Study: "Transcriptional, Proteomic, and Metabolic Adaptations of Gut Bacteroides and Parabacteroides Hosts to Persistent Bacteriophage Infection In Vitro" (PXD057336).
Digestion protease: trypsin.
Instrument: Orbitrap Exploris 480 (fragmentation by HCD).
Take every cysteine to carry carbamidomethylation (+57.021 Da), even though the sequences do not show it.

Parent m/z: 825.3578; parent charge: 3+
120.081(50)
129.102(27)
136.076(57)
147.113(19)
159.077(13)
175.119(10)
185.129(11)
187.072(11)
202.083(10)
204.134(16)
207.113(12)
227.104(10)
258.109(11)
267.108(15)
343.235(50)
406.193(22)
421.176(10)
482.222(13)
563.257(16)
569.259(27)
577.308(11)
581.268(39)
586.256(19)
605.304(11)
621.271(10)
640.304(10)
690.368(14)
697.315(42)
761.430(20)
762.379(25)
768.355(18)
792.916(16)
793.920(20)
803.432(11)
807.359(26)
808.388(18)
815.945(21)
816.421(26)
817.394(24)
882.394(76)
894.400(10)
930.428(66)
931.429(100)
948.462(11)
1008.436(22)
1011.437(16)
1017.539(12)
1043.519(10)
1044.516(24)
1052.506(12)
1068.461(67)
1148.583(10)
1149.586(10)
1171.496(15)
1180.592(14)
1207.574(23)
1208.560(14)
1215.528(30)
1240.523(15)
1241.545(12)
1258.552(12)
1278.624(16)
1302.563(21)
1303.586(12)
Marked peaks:
120.08,F immonium
129.10,y1-18
136.08,Y immonium
147.11,y1
159.08,GE-28 internal
187.07,GE internal
202.08,SN internal
204.13,y2
227.10,PE internal
267.11,b2
406.19,y4
563.26,b5-18
569.26,y5
581.27,b5
586.26,b10(2+)
697.32,y7
768.36,y8
807.36,b7
882.39,y10
894.40,b8
1008.44,b9
1011.44,y11
1068.46,y12
1171.50,b10
1215.53,y13
1240.52,b11-18
1302.56,y14
Candidate: EHTVNPESNYSFGEGGAGAYSDGK isolated at M+1
Posterior probability: 90%
Close rivals: none in contention
Matched intensity: 50%